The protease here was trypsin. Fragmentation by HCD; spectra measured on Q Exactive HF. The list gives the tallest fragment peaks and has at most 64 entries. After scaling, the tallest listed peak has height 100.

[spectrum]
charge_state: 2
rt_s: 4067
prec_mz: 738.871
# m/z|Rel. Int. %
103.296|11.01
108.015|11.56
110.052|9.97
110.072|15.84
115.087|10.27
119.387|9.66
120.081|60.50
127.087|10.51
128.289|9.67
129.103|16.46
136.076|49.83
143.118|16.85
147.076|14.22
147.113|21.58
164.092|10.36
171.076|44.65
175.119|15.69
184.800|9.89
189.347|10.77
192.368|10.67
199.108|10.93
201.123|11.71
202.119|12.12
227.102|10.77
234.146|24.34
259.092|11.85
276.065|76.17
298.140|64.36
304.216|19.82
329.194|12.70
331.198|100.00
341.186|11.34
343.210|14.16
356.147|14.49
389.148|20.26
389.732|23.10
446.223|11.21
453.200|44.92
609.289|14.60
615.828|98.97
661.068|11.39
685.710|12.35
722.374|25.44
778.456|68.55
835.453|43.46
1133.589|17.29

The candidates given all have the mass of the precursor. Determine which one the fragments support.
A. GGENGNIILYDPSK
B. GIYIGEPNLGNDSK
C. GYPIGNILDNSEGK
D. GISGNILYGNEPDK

A fits best.

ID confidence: confident, 99%
Fragment ions:
y1-H2O	129.103
immonium Y	136.076
y1	147.113
y2	234.146
y3	331.198
y4	446.223
y5	609.289
y6	722.374
y7	835.453